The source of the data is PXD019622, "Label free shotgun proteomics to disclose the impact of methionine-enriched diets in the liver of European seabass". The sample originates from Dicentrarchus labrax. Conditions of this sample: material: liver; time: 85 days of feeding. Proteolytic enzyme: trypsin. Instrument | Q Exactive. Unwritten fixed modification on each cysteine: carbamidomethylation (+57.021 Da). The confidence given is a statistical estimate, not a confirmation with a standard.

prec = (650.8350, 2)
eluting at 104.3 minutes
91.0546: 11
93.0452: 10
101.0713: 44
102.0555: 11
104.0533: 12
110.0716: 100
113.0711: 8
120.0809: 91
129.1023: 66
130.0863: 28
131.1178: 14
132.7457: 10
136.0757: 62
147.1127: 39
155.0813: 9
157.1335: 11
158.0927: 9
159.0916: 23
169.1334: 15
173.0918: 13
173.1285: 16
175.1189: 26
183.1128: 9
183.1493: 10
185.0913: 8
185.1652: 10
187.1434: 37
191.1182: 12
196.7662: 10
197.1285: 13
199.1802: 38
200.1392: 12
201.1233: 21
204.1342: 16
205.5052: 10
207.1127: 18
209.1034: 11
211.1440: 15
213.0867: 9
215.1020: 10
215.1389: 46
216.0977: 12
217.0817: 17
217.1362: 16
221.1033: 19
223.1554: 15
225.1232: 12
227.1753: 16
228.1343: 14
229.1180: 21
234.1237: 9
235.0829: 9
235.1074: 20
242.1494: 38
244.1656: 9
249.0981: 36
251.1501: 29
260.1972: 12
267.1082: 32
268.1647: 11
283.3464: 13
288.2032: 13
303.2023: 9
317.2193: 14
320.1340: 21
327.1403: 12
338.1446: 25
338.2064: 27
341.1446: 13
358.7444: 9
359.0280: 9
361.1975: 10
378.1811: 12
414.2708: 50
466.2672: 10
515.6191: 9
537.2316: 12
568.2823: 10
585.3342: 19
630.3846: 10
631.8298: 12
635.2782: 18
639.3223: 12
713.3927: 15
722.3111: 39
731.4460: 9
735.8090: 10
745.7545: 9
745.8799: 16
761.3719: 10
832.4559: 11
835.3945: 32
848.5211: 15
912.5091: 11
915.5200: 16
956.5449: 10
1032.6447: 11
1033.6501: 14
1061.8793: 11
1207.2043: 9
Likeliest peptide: (-17.03)-QLLQLSQECAK
Assignment confidence: fairly confident
PTMs: cyclisation to pyroglutamate on the N-terminus
Molecular formula: C55H93N15O19S
Precursor error: +4.7 ppm
Share of listed intensity explained: 21%
Backbone bonds with an ion: 7 of 10
From protein: Collagen type VI alpha 6 chain (LOC127362922, A0A8P4GET1)
Location: 223-233
Peak identities:
| m/z | ion |
|---|---|
| 129.1023 | y1-H2O |
| 101.0713 | Imm-Q |
| 722.3111 | y6 |
| 147.1127 | y1 |
| 835.3945 | y7 |
| 130.0863 | y1-NH3 |
| 338.2064 | b3 |
| 201.1233 | y2-NH3 |
| 207.1127 | b2-H2O |
| 635.2782 | y5 |
| 197.1285 | a2 |
| 378.1811 | y3 |
| 225.1232 | b2 |
| 200.1392 | y2-H2O |
| 102.0555 | Imm-E |
| 466.2672 | b4 |